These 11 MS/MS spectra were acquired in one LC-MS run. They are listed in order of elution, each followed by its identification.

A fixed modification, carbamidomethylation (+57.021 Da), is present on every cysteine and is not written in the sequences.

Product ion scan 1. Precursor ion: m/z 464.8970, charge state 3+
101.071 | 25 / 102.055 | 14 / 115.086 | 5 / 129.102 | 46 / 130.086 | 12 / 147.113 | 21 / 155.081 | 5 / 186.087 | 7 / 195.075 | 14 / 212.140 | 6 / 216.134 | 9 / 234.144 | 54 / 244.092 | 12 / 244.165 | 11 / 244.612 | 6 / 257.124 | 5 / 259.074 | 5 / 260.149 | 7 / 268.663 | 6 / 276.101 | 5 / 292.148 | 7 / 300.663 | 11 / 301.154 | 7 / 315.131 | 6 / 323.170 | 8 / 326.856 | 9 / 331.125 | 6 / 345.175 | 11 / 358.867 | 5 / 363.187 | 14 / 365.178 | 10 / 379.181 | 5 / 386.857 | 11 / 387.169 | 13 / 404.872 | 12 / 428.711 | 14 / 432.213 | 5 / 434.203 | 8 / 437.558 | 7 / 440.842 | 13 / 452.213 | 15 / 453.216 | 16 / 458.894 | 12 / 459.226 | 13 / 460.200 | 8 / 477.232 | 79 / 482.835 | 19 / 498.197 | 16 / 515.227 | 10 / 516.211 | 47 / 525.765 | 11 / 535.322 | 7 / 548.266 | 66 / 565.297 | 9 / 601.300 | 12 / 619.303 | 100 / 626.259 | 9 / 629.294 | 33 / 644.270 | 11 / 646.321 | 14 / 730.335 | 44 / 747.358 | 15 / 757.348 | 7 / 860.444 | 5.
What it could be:
1. QM(ox)KELQAANESK	secure, 99%
Precursor error: -1.7 ppm
Backbone bonds with an ion: 9 of 11
Precursor neutral mass: 1391.669 Da
Peaks accounted for: a1+ at 101.071 | Imm-E at 102.055 | y1-H2O+ at 129.102 | y1-NH3+ at 130.086 | y1+ at 147.113 | internal AN at 186.087 | y2-H2O+ at 216.134 | y2+ at 234.144 | internal NE at 244.092 | internal AAN at 257.124 | b2-NH3+ at 259.074 | b2+ at 276.101 | internal ANE at 315.131 | internal NES at 331.125 | y3-H2O+ at 345.175 | y3+ at 363.187 | y7-H2O++ at 365.178 | b6-NH3++ at 379.181 | b3-NH3+ at 387.169 | p-H2O+++ at 458.894 | p-NH3+++ at 459.226 | y4-NH3+ at 460.200 | y4+ at 477.232 | b4-H2O+ at 515.227 | b4-NH3+ at 516.211 | y5+ at 548.266 | y6+ at 619.303 | b5-NH3+ at 629.294 | b5+ at 646.321 | y7-NH3+ at 730.335 | y7+ at 747.358 | b6-NH3+ at 757.348 | y8+ at 860.444

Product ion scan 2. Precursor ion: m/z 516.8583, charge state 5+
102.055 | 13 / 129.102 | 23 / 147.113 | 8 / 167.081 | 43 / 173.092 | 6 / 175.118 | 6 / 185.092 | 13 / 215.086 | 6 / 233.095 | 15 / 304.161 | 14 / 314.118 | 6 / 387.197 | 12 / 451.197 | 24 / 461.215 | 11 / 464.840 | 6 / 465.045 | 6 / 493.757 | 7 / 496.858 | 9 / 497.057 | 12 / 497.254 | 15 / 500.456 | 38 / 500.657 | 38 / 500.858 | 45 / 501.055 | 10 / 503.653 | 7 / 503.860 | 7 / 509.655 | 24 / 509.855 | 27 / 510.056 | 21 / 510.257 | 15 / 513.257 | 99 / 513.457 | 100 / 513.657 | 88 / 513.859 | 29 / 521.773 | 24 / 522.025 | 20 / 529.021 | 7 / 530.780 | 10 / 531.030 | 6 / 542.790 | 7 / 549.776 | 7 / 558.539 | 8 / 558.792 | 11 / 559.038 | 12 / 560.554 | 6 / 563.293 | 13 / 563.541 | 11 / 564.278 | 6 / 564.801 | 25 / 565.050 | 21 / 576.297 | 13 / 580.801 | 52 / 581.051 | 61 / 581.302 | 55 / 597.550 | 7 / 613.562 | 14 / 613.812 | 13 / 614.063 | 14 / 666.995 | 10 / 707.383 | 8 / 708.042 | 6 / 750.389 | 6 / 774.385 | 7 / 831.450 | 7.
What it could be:
1. EMAEKEKEKIEREKEELM(ox)ER	probable, 90%
Precursor error: -0.8 ppm
Backbone bonds with an ion: 7 of 19
Precursor neutral mass: 2579.255 Da
Peaks accounted for: a1+ at 102.055 | y1+ at 175.118 | a2+ at 233.095 | y2+ at 304.161 | b3-H2O+ at 314.118 | y3-CH4SO+ at 387.197 | y3+ at 451.197 | y18^5 at 464.840 | y18^5 isotope at 465.045 | p-H2O^5 at 513.257 | p-NH3^5 at 513.457 | p-NH3^5 isotope at 513.657 | p-NH3^5 2nd isotope at 513.859 | y4+ at 564.278 | y16+++ at 707.383 | y17+++ at 750.389

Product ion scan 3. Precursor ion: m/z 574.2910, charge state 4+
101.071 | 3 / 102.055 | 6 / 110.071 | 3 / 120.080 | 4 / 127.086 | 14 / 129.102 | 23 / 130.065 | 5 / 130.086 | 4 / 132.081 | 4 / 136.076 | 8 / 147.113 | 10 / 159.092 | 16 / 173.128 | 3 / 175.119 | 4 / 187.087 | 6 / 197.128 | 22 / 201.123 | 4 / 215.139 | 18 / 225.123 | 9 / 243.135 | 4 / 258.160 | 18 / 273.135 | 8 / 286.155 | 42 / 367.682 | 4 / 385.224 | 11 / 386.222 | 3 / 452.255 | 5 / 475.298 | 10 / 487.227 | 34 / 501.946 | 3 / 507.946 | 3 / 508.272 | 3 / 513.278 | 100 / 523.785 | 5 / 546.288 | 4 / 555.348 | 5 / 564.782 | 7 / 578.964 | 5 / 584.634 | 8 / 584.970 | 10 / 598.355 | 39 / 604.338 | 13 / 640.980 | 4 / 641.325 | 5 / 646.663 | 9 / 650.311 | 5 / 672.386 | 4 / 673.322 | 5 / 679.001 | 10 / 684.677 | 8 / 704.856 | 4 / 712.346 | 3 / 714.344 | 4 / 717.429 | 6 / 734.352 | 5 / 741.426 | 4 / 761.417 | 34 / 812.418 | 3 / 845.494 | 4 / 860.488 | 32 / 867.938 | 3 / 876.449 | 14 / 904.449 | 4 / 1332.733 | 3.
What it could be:
1. ELNWDDYKKQEQLETARK	secure, 99%
Precursor error: +0.4 ppm
Backbone bonds with an ion: 11 of 17
Precursor neutral mass: 2293.135 Da
Peaks accounted for: Imm-Q at 101.071 | a1+ at 102.055 | y1-H2O+ at 129.102 | y1-NH3+ at 130.086 | Imm-Y at 136.076 | y1+ at 147.113 | Imm-W at 159.092 | a2+ at 215.139 | b2-H2O+ at 225.123 | b2+ at 243.135 | y4+ at 475.298 | y12+++ at 507.946 | y13+++ at 546.288 | y14+++ at 584.634 | y14+++ isotope at 584.970 | y5+ at 604.338 | b15+++ at 640.980 | y15+++ at 646.663 | y16+++ at 684.677 | y6+ at 717.429 | y12++ at 761.417 | y7+ at 845.494 | y14-NH3++ at 867.938 | y14++ at 876.449

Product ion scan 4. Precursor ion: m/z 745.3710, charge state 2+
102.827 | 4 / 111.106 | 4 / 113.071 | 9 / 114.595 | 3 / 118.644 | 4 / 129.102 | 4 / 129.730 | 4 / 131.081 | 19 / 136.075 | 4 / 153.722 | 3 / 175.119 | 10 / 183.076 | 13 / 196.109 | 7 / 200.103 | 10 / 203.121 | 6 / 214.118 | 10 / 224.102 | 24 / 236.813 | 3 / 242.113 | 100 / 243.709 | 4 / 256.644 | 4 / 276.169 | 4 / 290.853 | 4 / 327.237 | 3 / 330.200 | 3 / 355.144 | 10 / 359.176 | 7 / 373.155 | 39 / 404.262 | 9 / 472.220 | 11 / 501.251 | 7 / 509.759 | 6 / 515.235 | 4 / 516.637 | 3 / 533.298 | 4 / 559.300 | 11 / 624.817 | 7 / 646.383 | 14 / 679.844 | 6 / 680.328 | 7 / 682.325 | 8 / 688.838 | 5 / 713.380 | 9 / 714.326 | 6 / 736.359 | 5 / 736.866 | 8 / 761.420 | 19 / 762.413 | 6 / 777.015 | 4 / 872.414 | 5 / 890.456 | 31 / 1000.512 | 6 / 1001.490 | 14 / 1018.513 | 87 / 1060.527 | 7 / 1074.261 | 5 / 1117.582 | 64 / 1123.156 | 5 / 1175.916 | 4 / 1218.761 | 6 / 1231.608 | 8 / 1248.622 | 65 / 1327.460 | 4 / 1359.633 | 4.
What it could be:
1. (ac)-AQMVQEDLEKTR	secure, 99%
Precursor error: +2.1 ppm
Backbone bonds with an ion: 11 of 11
Precursor neutral mass: 1488.727 Da
Peaks accounted for: y1+ at 175.119 | a2+ at 214.118 | b2-H2O+ at 224.102 | b2+ at 242.113 | y2+ at 276.169 | b3-H2O+ at 355.144 | internal QMV at 359.176 | b3+ at 373.155 | y3+ at 404.262 | b4+ at 472.220 | y8-NH3++ at 501.251 | y8++ at 509.759 | y4+ at 533.298 | y9++ at 559.300 | y10++ at 624.817 | y5+ at 646.383 | y11-H2O++ at 679.844 | y11-NH3++ at 680.328 | y11++ at 688.838 | p-H2O++ at 736.359 | p-NH3++ at 736.866 | y6+ at 761.420 | y7+ at 890.456 | y8-H2O+ at 1000.512 | y8-NH3+ at 1001.490 | y8+ at 1018.513 | y9+ at 1117.582 | y10-NH3+ at 1231.608 | y10+ at 1248.622 | y11-NH3+ at 1359.633

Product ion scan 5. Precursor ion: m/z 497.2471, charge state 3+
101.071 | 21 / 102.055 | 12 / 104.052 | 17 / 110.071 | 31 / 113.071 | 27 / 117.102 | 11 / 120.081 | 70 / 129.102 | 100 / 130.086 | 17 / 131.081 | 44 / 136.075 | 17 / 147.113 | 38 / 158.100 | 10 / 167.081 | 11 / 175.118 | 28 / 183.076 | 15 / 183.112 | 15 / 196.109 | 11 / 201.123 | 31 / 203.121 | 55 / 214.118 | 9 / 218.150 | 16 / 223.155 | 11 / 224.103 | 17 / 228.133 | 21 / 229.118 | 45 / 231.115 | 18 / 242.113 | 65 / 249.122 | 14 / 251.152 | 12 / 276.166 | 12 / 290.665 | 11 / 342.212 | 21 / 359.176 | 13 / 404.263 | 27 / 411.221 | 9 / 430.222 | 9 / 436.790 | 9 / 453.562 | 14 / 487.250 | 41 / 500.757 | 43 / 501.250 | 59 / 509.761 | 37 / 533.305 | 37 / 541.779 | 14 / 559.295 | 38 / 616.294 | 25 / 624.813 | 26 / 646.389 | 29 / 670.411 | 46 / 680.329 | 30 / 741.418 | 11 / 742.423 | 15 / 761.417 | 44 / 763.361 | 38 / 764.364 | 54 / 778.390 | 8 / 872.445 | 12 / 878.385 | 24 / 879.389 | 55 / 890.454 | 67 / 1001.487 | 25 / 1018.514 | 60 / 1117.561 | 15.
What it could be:
1. (ac)-AQMVQEDLEKTR	secure, 99%
Precursor error: -3.2 ppm
Backbone bonds with an ion: 10 of 11
Precursor neutral mass: 1488.719 Da
Peaks accounted for: Imm-Q at 101.071 | Imm-E at 102.055 | Imm-M at 104.052 | y1+ at 175.118 | a2+ at 214.118 | b2-H2O+ at 224.103 | b2+ at 242.113 | y2+ at 276.166 | internal QMV at 359.176 | y3+ at 404.263 | y8-H2O++ at 500.757 | y8-NH3++ at 501.250 | y8++ at 509.761 | y4+ at 533.305 | y9++ at 559.295 | y10-NH3++ at 616.294 | y10++ at 624.813 | y5+ at 646.389 | y11-NH3++ at 680.329 | y6+ at 761.417 | y7-H2O+ at 872.445 | y7+ at 890.454 | y8-NH3+ at 1001.487 | y8+ at 1018.514

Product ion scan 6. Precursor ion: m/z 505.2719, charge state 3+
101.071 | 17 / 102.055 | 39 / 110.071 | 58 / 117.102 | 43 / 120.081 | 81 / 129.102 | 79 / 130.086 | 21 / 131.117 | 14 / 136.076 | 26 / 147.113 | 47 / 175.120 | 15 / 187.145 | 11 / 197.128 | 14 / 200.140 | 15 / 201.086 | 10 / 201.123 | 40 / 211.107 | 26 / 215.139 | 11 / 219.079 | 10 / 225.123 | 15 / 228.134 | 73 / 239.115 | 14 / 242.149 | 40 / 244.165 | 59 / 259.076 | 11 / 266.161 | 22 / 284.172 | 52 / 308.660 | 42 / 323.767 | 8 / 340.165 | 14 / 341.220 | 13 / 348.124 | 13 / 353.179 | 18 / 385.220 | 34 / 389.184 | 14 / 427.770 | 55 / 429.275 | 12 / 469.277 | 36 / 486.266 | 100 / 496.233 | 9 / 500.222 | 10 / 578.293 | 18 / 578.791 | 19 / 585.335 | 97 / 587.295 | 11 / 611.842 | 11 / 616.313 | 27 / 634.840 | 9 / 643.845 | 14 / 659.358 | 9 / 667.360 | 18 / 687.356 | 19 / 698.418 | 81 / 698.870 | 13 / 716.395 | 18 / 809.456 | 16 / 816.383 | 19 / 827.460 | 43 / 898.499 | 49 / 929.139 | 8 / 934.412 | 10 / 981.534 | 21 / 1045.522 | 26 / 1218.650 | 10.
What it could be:
1. VQLQM(ox)AELVTTHK	secure, 99%
Precursor error: -2.1 ppm
Backbone bonds with an ion: 11 of 12
Precursor neutral mass: 1512.794 Da
Peaks accounted for: Imm-Q at 101.071 | Imm-E at 102.055 | Imm-H at 110.071 | y1-H2O+ at 129.102 | y1-NH3+ at 130.086 | y1+ at 147.113 | a2+ at 200.140 | internal AE at 201.086 | internal VT at 201.123 | b2-NH3+ at 211.107 | internal M(ox)A at 219.079 | b2+ at 228.134 | internal TH at 239.115 | internal QL at 242.149 | y2-H2O+ at 266.161 | y2+ at 284.172 | b3+ at 341.220 | internal M(ox)AE at 348.124 | y3+ at 385.220 | internal LQM(ox) at 389.184 | b4+ at 469.277 | y4+ at 486.266 | y10-H2O++ at 578.293 | y10-NH3++ at 578.791 | y5+ at 585.335 | y10++ at 587.295 | y11-CH4SO++ at 611.842 | b5+ at 616.313 | y11-H2O++ at 634.840 | y11++ at 643.845 | a6+ at 659.358 | b6+ at 687.356 | y6+ at 698.418 | y12-H2O++ at 698.870 | y7-H2O+ at 809.456 | b7+ at 816.383 | y7+ at 827.460 | y8+ at 898.499 | y9-CH4SO+ at 981.534

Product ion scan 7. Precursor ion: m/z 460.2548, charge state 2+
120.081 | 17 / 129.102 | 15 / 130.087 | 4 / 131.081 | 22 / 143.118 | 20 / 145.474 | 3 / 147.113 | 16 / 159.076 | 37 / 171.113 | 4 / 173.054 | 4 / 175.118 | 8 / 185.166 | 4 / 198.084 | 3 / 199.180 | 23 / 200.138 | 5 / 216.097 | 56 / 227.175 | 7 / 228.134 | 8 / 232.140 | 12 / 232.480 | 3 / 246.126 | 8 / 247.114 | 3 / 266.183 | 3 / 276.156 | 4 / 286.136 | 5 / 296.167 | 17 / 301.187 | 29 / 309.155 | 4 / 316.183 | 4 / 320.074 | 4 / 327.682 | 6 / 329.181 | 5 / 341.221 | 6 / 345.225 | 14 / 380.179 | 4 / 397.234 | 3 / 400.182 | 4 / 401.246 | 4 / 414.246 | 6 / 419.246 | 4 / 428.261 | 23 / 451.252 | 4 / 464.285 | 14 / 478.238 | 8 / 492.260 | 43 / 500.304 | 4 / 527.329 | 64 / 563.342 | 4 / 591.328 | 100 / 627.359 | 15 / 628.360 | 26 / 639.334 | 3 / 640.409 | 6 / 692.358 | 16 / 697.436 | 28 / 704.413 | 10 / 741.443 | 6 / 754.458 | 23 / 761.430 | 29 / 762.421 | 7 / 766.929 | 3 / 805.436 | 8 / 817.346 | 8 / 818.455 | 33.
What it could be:
1. TGGIVM(ox)LGR	secure, 99%
Precursor error: -0.7 ppm
Backbone bonds with an ion: 8 of 8
Precursor neutral mass: 918.495 Da
Peaks accounted for: a2+ at 131.081 | internal GI-CO at 143.118 | b2+ at 159.076 | internal GI at 171.113 | y1+ at 175.118 | b3-H2O+ at 198.084 | b3+ at 216.097 | internal GGI at 228.134 | y2+ at 232.140 | y5++ at 296.167 | a4+ at 301.187 | b4+ at 329.181 | y3+ at 345.225 | y4-CH4SO+ at 428.261 | p-H2O++ at 451.252 | y4+ at 492.260 | y5-CH4SO+ at 527.329 | y5+ at 591.328 | y6-CH4SO+ at 640.409 | y7-CH4SO+ at 697.436 | y6+ at 704.413 | y8-CH4SO+ at 754.458 | y7+ at 761.430 | y8+ at 818.455

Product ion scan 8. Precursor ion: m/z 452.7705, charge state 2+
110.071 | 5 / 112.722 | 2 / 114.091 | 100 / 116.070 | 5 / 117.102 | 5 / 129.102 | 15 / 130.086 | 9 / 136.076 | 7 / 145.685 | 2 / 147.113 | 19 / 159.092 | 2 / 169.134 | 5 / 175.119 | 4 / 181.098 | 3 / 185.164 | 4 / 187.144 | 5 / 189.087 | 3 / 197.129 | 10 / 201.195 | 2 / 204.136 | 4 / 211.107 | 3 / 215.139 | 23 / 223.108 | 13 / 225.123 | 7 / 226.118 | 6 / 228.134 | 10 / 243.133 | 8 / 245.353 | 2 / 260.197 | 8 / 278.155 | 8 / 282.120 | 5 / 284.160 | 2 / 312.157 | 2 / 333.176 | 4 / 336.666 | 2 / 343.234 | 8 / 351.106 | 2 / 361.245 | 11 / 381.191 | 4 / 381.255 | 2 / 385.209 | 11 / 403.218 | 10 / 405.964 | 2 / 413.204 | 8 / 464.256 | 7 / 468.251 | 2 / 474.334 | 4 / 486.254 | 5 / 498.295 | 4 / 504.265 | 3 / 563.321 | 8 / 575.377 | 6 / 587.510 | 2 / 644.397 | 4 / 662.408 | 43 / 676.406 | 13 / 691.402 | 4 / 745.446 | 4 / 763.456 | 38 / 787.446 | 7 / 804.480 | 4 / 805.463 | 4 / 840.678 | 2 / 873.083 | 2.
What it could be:
1. (ac)-VTSTLTIK	secure, 99%
Precursor error: -1.4 ppm
Backbone bonds with an ion: 6 of 7
Precursor neutral mass: 903.526 Da
Peaks accounted for: a1+ at 114.091 | y1-H2O+ at 129.102 | y1-NH3+ at 130.086 | y1+ at 147.113 | internal TS at 189.087 | a2+ at 215.139 | b2-H2O+ at 225.123 | b2+ at 243.133 | y2+ at 260.197 | b3-H2O+ at 312.157 | y3-H2O+ at 343.234 | y3+ at 361.245 | internal TSTL at 403.218 | b4-H2O+ at 413.204 | y5+ at 575.377 | y6-H2O+ at 644.397 | y6+ at 662.408 | y7-H2O+ at 745.446 | y7+ at 763.456

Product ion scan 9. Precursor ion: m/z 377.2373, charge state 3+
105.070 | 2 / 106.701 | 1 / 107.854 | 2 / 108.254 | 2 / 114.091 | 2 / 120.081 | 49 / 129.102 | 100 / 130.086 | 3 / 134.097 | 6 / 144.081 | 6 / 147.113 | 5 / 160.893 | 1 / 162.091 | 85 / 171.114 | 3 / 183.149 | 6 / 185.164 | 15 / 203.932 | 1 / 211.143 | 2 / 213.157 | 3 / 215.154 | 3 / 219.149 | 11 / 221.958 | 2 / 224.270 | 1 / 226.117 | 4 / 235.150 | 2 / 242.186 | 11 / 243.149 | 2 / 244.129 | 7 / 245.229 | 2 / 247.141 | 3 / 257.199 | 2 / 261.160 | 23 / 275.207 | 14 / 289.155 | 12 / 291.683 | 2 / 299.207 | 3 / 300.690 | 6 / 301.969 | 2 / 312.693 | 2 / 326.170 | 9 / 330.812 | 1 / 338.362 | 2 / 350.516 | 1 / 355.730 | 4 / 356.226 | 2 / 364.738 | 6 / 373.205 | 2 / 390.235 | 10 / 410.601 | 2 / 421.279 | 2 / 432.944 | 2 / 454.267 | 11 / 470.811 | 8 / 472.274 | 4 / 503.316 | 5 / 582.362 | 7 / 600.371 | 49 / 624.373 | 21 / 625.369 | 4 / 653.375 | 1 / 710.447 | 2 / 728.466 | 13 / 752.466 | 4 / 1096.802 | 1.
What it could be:
1. (ac)-FVIKPIDKK	secure, 99%
Precursor error: -0.5 ppm
Backbone bonds with an ion: 8 of 8
Precursor neutral mass: 1128.690 Da
Peaks accounted for: Imm-F at 120.081 | y1-H2O+ at 129.102 | y1-NH3+ at 130.086 | y1+ at 147.113 | a1+ at 162.091 | internal PI-CO at 183.149 | internal PI at 211.143 | internal IK at 242.186 | internal DK at 244.129 | y2-H2O+ at 257.199 | a2+ at 261.160 | y2+ at 275.207 | b2+ at 289.155 | y5-H2O++ at 291.683 | y5++ at 300.690 | internal PID at 326.170 | y6-H2O++ at 355.730 | y6-NH3++ at 356.226 | y6++ at 364.738 | y3-NH3+ at 373.205 | y3+ at 390.235 | y7++ at 421.279 | internal KPID at 454.267 | y8++ at 470.811 | y4+ at 503.316 | y5-H2O+ at 582.362 | y5+ at 600.371 | y6+ at 728.466

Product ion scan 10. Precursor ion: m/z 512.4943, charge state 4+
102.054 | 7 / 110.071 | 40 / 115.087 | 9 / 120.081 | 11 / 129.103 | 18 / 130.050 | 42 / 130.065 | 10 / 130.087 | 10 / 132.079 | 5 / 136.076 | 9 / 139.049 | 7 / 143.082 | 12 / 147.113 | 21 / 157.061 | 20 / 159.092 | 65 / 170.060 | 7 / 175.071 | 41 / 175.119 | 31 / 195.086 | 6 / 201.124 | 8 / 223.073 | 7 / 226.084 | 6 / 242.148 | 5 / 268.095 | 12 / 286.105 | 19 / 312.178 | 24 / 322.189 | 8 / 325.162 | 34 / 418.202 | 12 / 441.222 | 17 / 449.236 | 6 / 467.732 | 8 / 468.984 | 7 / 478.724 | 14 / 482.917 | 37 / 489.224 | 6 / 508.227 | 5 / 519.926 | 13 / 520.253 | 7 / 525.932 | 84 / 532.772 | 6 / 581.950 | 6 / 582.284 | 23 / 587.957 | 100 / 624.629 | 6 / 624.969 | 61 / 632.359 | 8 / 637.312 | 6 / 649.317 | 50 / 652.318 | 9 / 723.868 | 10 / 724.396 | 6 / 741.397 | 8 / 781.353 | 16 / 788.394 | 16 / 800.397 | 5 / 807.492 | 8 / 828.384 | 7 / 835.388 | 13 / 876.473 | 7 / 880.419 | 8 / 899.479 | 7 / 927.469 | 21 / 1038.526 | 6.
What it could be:
1. (ac)-DQWEDRIQVWHAEHR	secure, 99%
Precursor error: +1.2 ppm
Backbone bonds with an ion: 9 of 14
Precursor neutral mass: 2045.948 Da
Peaks accounted for: Imm-E at 102.054 | Imm-H at 110.071 | a1+ at 130.050 | Imm-W at 159.092 | y1+ at 175.119 | internal IQ at 242.148 | b2-H2O+ at 268.095 | b2+ at 286.105 | y2+ at 312.178 | y5++ at 325.162 | y6++ at 418.202 | y3+ at 441.222 | y7++ at 467.732 | y11+++ at 482.917 | y12+++ at 525.932 | y13+++ at 587.957 | y5+ at 649.317 | y11++ at 723.868 | y12++ at 788.394 | y6+ at 835.388

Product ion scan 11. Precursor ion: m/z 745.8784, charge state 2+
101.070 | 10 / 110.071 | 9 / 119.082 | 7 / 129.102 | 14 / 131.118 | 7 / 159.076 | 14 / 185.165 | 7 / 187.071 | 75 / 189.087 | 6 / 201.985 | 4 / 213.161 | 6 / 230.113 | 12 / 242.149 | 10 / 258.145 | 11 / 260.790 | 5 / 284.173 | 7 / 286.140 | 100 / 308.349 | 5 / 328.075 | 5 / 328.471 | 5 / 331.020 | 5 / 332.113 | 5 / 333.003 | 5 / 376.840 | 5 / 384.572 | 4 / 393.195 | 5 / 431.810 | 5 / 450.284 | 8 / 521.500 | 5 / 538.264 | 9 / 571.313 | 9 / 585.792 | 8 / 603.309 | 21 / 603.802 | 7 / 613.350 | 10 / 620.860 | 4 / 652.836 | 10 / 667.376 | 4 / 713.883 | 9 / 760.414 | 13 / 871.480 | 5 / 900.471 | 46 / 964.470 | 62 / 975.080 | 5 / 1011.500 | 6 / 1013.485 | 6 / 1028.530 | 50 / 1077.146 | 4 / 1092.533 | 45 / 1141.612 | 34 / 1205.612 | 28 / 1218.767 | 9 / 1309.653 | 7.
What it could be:
1. DAVLQGM(ox)FYFRK	secure, 99%
Precursor error: +2.3 ppm
Backbone bonds with an ion: 7 of 11
Precursor neutral mass: 1489.742 Da
Peaks accounted for: Imm-Q at 101.070 | y1-H2O+ at 129.102 | a2+ at 159.076 | internal VL-CO at 185.165 | b2+ at 187.071 | internal VL at 213.161 | internal LQ at 242.149 | a3+ at 258.145 | b3+ at 286.140 | y3+ at 450.284 | y9-CH4SO++ at 571.313 | y9++ at 603.309 | y4+ at 613.350 | y5+ at 760.414 | y7-CH4SO+ at 900.471 | y7+ at 964.470 | y8-CH4SO+ at 1028.530 | y8+ at 1092.533 | y9-CH4SO+ at 1141.612 | y9+ at 1205.612

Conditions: Species of origin: Homo sapiens. Protease: trypsin. Fragmentation mode: HCD.